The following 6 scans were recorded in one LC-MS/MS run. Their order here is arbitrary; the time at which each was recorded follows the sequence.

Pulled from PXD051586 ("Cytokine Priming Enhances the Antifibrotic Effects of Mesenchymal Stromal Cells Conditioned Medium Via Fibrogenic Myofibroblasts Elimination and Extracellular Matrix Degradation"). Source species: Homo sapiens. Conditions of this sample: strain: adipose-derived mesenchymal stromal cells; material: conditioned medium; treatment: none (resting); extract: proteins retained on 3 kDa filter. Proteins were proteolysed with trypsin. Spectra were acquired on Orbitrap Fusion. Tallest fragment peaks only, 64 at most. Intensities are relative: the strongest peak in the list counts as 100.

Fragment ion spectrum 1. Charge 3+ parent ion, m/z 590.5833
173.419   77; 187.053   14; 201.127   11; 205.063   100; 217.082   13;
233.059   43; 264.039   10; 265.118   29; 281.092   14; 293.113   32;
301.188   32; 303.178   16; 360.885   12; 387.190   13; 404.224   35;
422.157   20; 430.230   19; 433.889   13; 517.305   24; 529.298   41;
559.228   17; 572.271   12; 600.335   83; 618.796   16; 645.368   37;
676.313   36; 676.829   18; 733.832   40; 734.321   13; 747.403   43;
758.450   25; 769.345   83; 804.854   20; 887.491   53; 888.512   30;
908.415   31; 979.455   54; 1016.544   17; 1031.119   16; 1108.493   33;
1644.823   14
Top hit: C[Carboxymethyl]AADDKEAC[Carboxymethyl]FAVEGPK (confident, 99%)
Interpreted peaks: a2 (205.063), y6 (600.335), y14++ (769.345), y9 (979.455), y7 (747.403), b2 (233.059), y5 (529.298), y13++ (733.832), y12++ (676.313), y10 (1108.493), y3 (301.188), y8 (908.415), y15++ (804.854), y4 (430.230), y11++ (618.796)
Recorded at 43.7 min

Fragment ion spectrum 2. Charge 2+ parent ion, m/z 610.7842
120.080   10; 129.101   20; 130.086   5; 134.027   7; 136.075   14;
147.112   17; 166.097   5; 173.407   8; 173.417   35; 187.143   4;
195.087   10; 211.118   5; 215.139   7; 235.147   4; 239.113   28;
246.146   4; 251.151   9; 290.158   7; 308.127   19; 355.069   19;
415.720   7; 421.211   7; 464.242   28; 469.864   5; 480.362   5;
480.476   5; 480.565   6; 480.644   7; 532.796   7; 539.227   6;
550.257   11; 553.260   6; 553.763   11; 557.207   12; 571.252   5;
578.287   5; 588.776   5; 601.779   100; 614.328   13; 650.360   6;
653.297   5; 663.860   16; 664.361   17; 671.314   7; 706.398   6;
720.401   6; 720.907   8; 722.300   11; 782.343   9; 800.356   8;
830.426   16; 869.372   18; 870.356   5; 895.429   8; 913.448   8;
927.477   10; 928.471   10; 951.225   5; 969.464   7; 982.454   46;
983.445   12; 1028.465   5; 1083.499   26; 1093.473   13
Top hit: HTLFGDELC[Carboxymethyl]K (confident, 99%)
Interpreted peaks: precursor-H2O++ (601.779), y8 (982.454), b2 (239.113), y9 (1083.499), y1-H2O (129.101), y2 (308.127), y7 (869.372), y1 (147.112), y4 (550.257), y6 (722.300), Imm-F (120.080), b7-H2O (782.343), b8-H2O (895.429), b7 (800.356), b8 (913.448), b6 (671.314), TL internal (215.139), y3 (421.211), y1-NH3 (130.086), b6-H2O (653.297), a2 (211.118), TL-CO internal (187.143)
Recorded at 47.9 min

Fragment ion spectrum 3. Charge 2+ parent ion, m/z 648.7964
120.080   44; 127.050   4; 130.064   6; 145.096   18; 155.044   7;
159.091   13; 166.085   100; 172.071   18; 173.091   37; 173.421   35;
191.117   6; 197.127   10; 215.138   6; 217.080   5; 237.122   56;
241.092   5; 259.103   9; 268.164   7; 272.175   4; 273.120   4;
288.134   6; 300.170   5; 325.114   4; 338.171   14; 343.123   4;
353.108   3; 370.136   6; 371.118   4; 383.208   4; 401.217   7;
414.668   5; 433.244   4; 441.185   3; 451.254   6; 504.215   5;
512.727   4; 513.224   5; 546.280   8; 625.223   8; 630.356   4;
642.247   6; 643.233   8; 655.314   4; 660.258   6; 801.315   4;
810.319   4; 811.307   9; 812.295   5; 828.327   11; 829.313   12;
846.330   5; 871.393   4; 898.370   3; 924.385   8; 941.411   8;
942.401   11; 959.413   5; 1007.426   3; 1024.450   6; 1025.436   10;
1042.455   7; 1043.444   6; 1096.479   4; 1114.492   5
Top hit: GNSEGNTWLTAF (confident, 99%)
Interpreted peaks: y1 (166.085), y2 (237.122), Imm-F (120.080), TA internal (173.091), b2 (172.071), TA-CO internal (145.096), y3 (338.171), Imm-W (159.091), b8-NH3 (829.313), b9-NH3 (942.401), b8-H2O (828.327), LT-H2O internal (197.127), b3 (259.103), b7-NH3 (643.233), b9-H2O (941.411), TWL internal (401.217), b2-NH3 (155.044), b10-H2O (1042.455), LT internal (215.138), b10-NH3 (1043.444), b7 (660.258), TW internal (288.134), y4 (451.254), b7-H2O (642.247), b4-H2O (370.136), b3-H2O (241.092), b8 (846.330), b9 (959.413), SE internal (217.080), WL internal (300.170), TWL-H2O internal (383.208), WL-CO internal (272.175), y4-H2O (433.244), b4-NH3 (371.118), GNT internal (273.120)
Recorded at 108.0 min

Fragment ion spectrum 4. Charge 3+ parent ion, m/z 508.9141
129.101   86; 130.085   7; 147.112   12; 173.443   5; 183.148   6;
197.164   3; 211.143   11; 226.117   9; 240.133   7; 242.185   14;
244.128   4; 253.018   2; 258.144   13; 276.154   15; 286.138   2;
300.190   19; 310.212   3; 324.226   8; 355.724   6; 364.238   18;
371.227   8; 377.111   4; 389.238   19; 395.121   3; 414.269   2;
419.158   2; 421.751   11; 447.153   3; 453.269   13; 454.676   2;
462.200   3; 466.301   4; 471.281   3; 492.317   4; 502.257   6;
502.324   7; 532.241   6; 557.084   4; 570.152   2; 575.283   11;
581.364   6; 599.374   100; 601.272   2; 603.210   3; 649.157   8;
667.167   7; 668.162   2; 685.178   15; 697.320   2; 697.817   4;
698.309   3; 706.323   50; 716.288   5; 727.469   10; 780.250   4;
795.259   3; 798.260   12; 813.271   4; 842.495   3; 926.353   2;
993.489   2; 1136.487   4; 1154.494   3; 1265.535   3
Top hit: LKEC[Carboxymethyl]C[Trioxidation]DKPLLEK (probable, 90%)
Interpreted peaks: y5 (599.374), y1-H2O (129.101), y11++ (706.323), y5++ (300.190), y3 (389.238), y6++ (364.238), y2 (276.154), b2 (242.185), PLLE internal (453.269), y2-H2O (258.144), y1 (147.112), b6 (798.260), y7++ (421.751), PL internal (211.143), y6 (727.469), b3 (371.227), PLL internal (324.226), y4 (502.324), y1-NH3 (130.085), PL-CO internal (183.148), b4 (532.241), y5-H2O (581.364), y6-NH3++ (355.724), DK internal (244.128), b6-H2O (780.250), EC[Carboxymethyl]C[Trioxidation]D internal (557.084), y11-H2O++ isotope (697.817), b9 (1136.487), y9 (1154.494), y10-H2O (1265.535), y7 (842.495), C[Trioxidation]DK internal (395.121), KEC[Carboxymethyl]C[Trioxidation] internal (570.152), b7 (926.353), KEC[Carboxymethyl] internal (419.158), b7-H2O++ (454.676), y11-H2O++ (697.320), y8 (993.489)
Recorded at 26.3 min

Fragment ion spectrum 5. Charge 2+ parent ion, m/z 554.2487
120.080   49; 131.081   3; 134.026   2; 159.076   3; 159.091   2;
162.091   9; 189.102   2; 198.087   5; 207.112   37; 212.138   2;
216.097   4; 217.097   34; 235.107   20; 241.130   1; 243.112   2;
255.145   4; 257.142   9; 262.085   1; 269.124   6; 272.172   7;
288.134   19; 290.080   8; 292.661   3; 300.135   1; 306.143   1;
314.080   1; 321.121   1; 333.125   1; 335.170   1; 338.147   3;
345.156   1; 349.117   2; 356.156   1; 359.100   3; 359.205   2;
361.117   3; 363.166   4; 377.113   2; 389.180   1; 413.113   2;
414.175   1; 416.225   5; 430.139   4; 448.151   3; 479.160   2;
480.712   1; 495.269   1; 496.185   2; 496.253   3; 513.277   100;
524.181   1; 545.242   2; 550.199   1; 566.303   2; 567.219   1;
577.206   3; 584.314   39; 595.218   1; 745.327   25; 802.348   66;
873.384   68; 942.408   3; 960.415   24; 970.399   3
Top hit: FSAGC[Carboxymethyl]APGSPR (confident, 99%)
Interpreted peaks: y5 (513.277), y9 (873.384), y8 (802.348), Imm-F (120.080), y6 (584.314), a2 (207.112), b2-H2O (217.097), y7 (745.327), y10 (960.415), b2 (235.107), b3-H2O (288.134), y5++ (257.142), AGC[Carboxymethyl] internal (290.080), y2 (272.172), y4 (416.225), SAG-H2O internal (198.087), b4 (363.166), y2-NH3 (255.145), SAG internal (216.097), b6-H2O (577.206), y5-NH3 (496.253), AGC[Carboxymethyl]A internal (361.117), SA internal (159.076), y10-H2O (942.408), SA-CO internal (131.081), y6++ (292.661), SAGC[Carboxymethyl] internal (377.113), y3 (359.205), precursor-H2O++ (545.242), y6-H2O (566.303), a5 (496.185), a4 (335.170), a6 (567.219), b3 (306.143), b5 (524.181), b6 (595.218), y5-H2O (495.269), y10++ (480.712), b4-H2O (345.156)
Recorded at 24.9 min

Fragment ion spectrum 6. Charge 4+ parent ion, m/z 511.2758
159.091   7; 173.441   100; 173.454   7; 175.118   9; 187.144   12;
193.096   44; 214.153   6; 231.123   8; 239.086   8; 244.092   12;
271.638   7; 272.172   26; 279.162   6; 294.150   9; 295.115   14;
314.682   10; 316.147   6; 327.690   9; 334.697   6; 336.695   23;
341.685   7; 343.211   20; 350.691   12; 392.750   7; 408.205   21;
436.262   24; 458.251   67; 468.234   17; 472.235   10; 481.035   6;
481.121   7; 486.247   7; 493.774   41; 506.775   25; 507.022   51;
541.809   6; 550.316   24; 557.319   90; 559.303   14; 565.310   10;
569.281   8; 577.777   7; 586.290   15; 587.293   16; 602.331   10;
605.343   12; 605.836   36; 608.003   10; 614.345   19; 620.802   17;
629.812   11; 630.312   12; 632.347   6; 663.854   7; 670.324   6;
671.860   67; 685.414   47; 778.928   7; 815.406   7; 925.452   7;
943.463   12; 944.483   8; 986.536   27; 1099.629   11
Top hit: GYKHTLN[Deamidated]QIDSVKVWPR (confident, 99%)
Interpreted peaks: y4 (557.319), y3 (458.251), y11++ (671.860), precursor-NH3++++ (507.022), y5 (685.414), a2 (193.096), y8++ (493.774), y10-NH3++ (605.836), y8 (986.536), y2 (272.172), precursor-H2O++++ (506.775), y9++ (550.316), y7++ (436.262), b7++ (408.205), y5++ (343.211), y10++ (614.345), b4-H2O (468.234), b11-H2O++ (620.802), b5 (587.293), b10++ (586.290), a5 (559.303), N[Deamidated]Q internal (244.092), b6++ (350.691), b11++ isotope (630.312), y10-H2O++ (605.343), b8 (943.463), y9 (1099.629), b11++ (629.812), y15+++ (608.003), b8++ (472.235), y14+++ (565.310), y1 (175.118), b5++ (294.150), b5-H2O (569.281), b8-H2O (925.452), b6-H2O++ (341.685), b4 (486.247), Imm-W (159.091), b10-NH3++ (577.777), b7 (815.406), y13++ (778.928), y5-NH3++ (334.697), IDS internal (316.147), y4++ (279.162)
Recorded at 51.2 min